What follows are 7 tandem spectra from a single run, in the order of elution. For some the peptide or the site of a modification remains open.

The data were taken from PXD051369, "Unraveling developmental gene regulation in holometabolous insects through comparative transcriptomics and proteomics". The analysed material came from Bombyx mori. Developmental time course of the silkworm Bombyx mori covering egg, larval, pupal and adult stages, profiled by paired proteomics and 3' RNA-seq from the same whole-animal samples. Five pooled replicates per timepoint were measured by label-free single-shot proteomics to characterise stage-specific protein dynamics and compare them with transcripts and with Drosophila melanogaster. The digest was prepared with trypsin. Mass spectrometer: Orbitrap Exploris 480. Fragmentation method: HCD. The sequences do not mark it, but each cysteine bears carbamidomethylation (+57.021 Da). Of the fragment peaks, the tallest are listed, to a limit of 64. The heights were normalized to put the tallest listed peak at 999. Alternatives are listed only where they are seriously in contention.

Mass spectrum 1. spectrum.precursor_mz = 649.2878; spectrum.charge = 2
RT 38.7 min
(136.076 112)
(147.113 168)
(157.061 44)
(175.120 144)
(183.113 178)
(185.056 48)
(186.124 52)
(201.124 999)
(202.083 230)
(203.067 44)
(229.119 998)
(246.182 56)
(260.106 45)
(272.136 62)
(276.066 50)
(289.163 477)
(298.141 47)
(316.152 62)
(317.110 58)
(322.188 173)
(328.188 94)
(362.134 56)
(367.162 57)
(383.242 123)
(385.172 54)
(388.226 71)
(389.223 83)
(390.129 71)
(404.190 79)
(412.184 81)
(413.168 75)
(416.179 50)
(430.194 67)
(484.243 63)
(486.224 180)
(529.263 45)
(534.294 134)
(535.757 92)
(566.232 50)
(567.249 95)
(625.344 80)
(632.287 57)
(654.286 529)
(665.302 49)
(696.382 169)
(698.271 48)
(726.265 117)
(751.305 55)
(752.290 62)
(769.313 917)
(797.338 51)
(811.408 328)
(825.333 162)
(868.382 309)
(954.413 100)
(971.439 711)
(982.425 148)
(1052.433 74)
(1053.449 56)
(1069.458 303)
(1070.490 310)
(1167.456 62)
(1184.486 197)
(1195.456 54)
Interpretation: LDSNVDSYN(+0.98)NR
Estimated probability: 99%
Fragment annotation: 175.120 -> y1, 289.163 -> y2, 404.190 -> y3, 567.249 -> y4, 654.286 -> y5, 769.313 -> y6, 868.382 -> y7, 982.425 -> y8, 1069.458 -> y9, 1184.486 -> y10, 229.119 -> b2, 316.152 -> b3, 430.194 -> b4, 529.263 -> b5, 272.136 -> y2-NH3, 751.305 -> y6-H2O, 752.290 -> y6-NH3, 1052.433 -> y9-NH3, 1167.456 -> y10-NH3, 298.141 -> b3-H2O, 412.184 -> b4-H2O, 413.168 -> b4-NH3, 201.124 -> a2, 185.056 -> int DS-H2O, 202.083 -> int SN, 203.067 -> int DS, 317.110 -> int DSN, 416.179 -> int DSNV, 136.076 -> imm(Y)

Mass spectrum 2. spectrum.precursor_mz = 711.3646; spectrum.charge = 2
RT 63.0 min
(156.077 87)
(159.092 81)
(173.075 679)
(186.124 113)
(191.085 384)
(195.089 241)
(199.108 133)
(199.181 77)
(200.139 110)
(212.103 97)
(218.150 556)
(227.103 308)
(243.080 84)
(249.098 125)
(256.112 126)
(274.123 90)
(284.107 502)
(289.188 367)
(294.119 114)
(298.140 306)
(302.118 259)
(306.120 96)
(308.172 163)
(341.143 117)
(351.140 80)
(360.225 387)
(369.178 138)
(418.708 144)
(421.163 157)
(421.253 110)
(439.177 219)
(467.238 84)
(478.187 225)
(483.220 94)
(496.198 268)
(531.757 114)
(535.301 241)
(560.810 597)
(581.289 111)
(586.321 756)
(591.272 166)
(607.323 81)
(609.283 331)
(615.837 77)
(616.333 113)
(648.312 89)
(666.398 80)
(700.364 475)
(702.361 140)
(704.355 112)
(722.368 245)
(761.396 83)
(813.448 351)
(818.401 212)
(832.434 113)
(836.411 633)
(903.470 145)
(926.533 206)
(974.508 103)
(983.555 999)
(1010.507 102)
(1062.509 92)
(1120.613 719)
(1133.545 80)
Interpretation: (+42.01)-MQHGLINPEAAAK
Estimated probability: 50%
Close rivals: other 50%
Fragment annotation: 218.150 -> y2, 289.188 -> y3, 360.225 -> y4, 586.321 -> y6, 700.364 -> y7, 813.448 -> y8, 926.533 -> y9, 983.555 -> y10, 1120.613 -> y11, 560.810 -> y11^2, 302.118 -> b2, 439.177 -> b3, 496.198 -> b4, 609.283 -> b5, 722.368 -> b6, 836.411 -> b7, 418.708 -> b7^2, 467.238 -> b8^2, 1062.509 -> b9, 531.757 -> b9^2, 1133.545 -> b10, 200.139 -> y2-H2O, 615.837 -> y12-H2O^2, 284.107 -> b2-H2O, 421.163 -> b3-H2O, 478.187 -> b4-H2O, 591.272 -> b5-H2O, 704.355 -> b6-H2O, 818.401 -> b7-H2O, 274.123 -> a2, 581.289 -> a5, 702.361 -> p-H2O^2, 195.089 -> int HG, 199.108 -> int PE-CO, 212.103 -> int NP, 227.103 -> int PE, 298.140 -> int PEA, 308.172 -> int HGL, 369.178 -> int PEAA, 616.333 -> y12-H2O^2 13C

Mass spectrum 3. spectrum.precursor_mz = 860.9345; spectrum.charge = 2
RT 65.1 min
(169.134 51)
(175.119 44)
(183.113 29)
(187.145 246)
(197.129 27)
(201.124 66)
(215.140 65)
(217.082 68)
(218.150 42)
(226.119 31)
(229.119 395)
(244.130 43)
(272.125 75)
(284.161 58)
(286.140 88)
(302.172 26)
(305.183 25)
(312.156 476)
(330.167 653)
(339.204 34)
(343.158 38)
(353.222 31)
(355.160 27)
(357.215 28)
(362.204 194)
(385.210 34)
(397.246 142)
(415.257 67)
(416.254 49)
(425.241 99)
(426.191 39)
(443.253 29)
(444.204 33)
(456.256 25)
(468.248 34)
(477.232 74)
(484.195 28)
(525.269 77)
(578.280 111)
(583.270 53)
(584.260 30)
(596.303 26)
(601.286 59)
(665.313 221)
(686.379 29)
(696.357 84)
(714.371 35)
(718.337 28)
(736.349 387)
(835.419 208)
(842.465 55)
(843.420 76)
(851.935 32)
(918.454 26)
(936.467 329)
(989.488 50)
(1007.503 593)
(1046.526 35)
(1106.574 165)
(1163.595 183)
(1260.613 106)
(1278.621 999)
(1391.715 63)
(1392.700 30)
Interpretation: LDTIN(+0.98)GVATVASTDGSAK
Estimated probability: 99%
Fragment annotation: 218.150 -> y2, 305.183 -> y3, 362.204 -> y4, 477.232 -> y5, 578.280 -> y6, 665.313 -> y7, 736.349 -> y8, 835.419 -> y9, 936.467 -> y10, 1007.503 -> y11, 1106.574 -> y12, 1163.595 -> y13, 1278.621 -> y14, 1391.715 -> y15, 696.357 -> y15^2, 229.119 -> b2, 330.167 -> b3, 443.253 -> b4, 714.371 -> b7, 718.337 -> y8-H2O, 918.454 -> y10-H2O, 989.488 -> y11-H2O, 1260.613 -> y14-H2O, 312.156 -> b3-H2O, 425.241 -> b4-H2O, 201.124 -> a2, 302.172 -> a3, 415.257 -> a4, 686.379 -> a7, 851.935 -> p-H2O^2, 187.145 -> int TI-CO, 197.129 -> int TI-H2O, 215.140 -> int TI, 217.082 -> int DT, 272.125 -> int N(+0.98)GV, 286.140 -> int IN(+0.98)G, 385.210 -> int IN(+0.98)GV

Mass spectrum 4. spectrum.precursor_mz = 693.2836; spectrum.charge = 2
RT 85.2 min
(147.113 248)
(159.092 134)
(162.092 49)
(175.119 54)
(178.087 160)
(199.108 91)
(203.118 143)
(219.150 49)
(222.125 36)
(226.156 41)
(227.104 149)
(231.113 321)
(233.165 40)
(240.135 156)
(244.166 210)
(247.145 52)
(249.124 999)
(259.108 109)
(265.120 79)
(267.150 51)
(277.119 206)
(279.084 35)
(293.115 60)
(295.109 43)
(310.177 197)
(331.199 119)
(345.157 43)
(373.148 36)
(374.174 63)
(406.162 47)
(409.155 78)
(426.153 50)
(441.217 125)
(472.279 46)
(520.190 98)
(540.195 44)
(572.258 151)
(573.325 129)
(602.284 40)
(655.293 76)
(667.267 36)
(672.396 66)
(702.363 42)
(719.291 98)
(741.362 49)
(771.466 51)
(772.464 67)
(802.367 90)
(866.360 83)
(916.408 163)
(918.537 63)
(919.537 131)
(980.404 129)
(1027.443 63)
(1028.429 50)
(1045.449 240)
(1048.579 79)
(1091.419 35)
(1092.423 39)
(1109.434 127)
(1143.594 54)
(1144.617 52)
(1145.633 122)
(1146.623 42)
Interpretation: (+42.01)-AYENFM(+15.99)MMYK
Estimated probability: 80%
Close rivals: other 20%
Fragment annotation: 147.113 -> y1, 310.177 -> y2, 441.217 -> y3, 572.258 -> y4, 719.291 -> y5, 866.360 -> y6, 980.404 -> y7, 277.119 -> b2, 406.162 -> b3, 667.267 -> b5, 655.293 -> y5-CH4SO, 802.367 -> y6-CH4SO, 916.408 -> y7-CH4SO, 1045.449 -> y8-CH4SO, 1092.423 -> y8-NH3, 259.108 -> b2-H2O, 249.124 -> a2, 409.155 -> int NFM(+15.99), 426.153 -> int FM(+15.99)M, 540.195 -> int NFM(+15.99)M

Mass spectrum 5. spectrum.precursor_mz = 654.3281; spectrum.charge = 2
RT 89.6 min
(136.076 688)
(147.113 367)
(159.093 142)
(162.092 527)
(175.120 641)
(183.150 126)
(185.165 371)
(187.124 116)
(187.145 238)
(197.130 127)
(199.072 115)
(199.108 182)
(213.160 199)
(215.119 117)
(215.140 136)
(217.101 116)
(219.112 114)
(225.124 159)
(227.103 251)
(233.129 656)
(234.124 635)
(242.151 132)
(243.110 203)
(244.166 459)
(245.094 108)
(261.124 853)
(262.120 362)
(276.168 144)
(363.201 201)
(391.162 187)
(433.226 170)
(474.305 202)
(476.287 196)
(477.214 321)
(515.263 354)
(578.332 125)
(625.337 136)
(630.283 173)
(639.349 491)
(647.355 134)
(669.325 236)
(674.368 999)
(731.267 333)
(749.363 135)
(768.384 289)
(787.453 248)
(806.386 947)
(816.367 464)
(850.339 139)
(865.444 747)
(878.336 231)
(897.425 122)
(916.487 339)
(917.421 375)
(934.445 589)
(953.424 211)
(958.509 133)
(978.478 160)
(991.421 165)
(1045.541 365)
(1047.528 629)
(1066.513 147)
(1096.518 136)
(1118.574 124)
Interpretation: NFEELPSAMLR selected as M+1
Estimated probability: 99%
Fragment annotation: 175.120 -> y1, 674.368 -> y6, 787.453 -> y7, 916.487 -> y8, 1045.541 -> y9, 262.120 -> b2, 391.162 -> b3, 245.094 -> b2-NH3, 234.124 -> a2

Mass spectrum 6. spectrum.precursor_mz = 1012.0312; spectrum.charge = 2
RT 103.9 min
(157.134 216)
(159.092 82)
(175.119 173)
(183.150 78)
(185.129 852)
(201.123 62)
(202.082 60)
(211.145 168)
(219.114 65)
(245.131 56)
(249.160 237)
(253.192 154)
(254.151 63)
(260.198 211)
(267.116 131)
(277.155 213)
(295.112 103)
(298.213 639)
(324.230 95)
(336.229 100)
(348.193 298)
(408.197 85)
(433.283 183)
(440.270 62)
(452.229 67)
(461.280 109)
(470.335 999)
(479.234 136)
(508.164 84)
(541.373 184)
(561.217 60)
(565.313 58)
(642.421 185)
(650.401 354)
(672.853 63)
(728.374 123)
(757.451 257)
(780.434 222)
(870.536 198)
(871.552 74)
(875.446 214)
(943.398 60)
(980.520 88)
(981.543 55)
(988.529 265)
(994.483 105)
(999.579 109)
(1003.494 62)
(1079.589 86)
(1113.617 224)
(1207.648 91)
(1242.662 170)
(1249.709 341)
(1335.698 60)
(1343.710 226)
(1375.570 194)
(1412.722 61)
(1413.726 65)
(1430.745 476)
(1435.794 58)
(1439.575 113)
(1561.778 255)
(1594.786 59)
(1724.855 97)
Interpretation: IALYMSTENEIDTAPLIK selected as M+1
Estimated probability: 99%
Fragment annotation: 260.198 -> y2, 470.335 -> y4, 541.373 -> y5, 642.421 -> y6, 757.451 -> y7, 870.536 -> y8, 999.579 -> y9, 1113.617 -> y10, 1242.662 -> y11, 1343.710 -> y12, 1430.745 -> y13, 1561.778 -> y14, 1724.855 -> y15, 185.129 -> b2, 298.213 -> b3, 461.280 -> b4, 1412.722 -> y13-H2O, 1413.726 -> y13-NH3, 157.134 -> a2, 433.283 -> a4, 183.150 -> int PL-CO, 211.145 -> int PL, 249.160 -> int LY-CO, 267.116 -> int YM-CO, 277.155 -> int LY, 295.112 -> int YM, 324.230 -> int PLI, 348.193 -> int ALY, 408.197 -> int LYM, 479.234 -> int ALYM

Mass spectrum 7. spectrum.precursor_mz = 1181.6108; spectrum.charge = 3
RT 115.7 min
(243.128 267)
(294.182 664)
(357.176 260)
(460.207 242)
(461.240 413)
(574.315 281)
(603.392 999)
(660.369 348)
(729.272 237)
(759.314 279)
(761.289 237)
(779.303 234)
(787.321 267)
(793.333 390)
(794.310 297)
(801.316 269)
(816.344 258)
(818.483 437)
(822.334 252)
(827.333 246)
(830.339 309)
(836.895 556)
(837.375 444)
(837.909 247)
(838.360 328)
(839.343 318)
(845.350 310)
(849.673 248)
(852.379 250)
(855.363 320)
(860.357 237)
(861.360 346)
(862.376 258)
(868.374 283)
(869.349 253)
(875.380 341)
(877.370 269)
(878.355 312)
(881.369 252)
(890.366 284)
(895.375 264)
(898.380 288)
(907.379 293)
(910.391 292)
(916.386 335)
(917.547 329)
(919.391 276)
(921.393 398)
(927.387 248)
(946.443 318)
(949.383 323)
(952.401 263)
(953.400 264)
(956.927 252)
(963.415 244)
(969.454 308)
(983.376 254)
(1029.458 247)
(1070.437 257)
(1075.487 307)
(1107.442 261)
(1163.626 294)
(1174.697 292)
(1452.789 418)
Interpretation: AFIEINEEGAEAAAANAFAVVFMSAVVSQPLVFK selected as M+2
Estimated probability: 85%
Close rivals: AFIEIN(+0.98)EEGAEAAAANAFAVVFMSAVVSQPLVFK selected as M+1 5%
The 1 Da shift has two readings: isotope or deamidation.
Fragment annotation (top candidate): 294.182 -> y2, 603.392 -> y5, 818.483 -> y7, 917.547 -> y8, 1174.697 -> y11, 1452.789 -> y13, 461.240 -> b4, 574.315 -> b5, 946.443 -> b8, 357.176 -> int EIN